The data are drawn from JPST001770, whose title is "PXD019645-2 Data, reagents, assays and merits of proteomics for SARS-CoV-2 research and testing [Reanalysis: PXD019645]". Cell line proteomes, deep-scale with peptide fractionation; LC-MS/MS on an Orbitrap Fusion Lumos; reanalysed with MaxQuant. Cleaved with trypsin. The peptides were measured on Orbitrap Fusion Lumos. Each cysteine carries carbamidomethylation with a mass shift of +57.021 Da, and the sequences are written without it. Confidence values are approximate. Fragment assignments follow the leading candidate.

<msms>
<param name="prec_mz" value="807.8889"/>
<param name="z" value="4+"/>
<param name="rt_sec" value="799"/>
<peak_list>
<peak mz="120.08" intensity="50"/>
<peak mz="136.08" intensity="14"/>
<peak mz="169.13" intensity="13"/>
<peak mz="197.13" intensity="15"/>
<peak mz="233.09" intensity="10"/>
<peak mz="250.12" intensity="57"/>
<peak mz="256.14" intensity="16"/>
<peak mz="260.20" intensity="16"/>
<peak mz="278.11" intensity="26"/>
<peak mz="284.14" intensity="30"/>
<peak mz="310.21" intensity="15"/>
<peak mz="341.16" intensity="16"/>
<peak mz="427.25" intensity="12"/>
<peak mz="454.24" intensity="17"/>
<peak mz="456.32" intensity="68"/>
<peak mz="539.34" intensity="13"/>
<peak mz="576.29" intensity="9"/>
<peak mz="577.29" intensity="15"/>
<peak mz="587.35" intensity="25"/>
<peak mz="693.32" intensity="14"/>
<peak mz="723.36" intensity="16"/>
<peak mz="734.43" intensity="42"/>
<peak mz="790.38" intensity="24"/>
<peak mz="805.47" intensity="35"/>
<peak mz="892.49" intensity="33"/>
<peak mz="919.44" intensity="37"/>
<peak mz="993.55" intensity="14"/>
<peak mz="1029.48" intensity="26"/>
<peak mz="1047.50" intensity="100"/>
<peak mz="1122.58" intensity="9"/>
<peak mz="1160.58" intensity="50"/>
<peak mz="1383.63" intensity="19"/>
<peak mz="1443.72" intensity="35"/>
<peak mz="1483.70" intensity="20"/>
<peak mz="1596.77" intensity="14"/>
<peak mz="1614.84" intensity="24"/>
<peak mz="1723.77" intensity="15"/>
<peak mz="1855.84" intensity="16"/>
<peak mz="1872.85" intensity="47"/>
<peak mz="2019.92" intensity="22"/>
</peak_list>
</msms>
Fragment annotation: y2+ 260.20; y4+ 456.32; y5+ 587.35; y6+ 734.43; y7+ 805.47; y8+ 892.49; y9+ 993.55; y10+ 1122.58; b2+ 278.11; b13+ 1483.70; b17+ 1872.85; b18+ 2019.92; b17-NH3+ 1855.84; a2+ 250.12; int(PV-CO) 169.13; int(PV) 197.13; int(PVL) 310.21; Imm-F 120.08; Imm-Y 136.08
Ranked matches:
1) NYSEGLTMHTHIVSTSNFSETSAFMPVLK (prob. 90%)
PTMs: none; Error: -0.1 ppm; Share of listed intensity explained: 51%; Bond coverage: 12 of 28; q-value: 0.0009; Measured neutral mass: 3227.526 Da